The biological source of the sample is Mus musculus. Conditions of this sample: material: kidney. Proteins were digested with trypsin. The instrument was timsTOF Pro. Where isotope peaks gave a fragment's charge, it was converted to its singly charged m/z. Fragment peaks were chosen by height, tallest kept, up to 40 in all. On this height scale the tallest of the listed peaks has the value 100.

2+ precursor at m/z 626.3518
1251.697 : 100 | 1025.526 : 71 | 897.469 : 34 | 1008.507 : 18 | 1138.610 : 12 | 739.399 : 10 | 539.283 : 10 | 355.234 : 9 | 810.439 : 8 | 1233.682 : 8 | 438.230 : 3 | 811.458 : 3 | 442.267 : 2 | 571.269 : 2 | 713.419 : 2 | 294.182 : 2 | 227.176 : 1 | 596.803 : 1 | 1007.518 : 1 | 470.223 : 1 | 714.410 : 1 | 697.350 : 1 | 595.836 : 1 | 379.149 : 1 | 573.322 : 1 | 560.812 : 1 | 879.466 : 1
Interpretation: IIQSAK[+72.0211]TGSFK - 0.90
Modified residues: lactylation on K6
Molecular formula: C56H94N14O18
Calculated mass: 1250.6871 Da
Mass error: +1.6 ppm
Intensity explained: 92%
Bonds covered: 7 of 10
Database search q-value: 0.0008
Order taken from the database: T7-S9, F10-K11
Annotation:
227.176  b2
294.182  y2
355.234  b3
442.267  b4
539.283  y5
713.419  b6
739.399  y6
810.439  y7
879.466  y8-H2O
897.469  y8
1007.518  y9-H2O
1008.507  y9-NH3
1025.526  y9
1138.610  y10
1251.697  precursor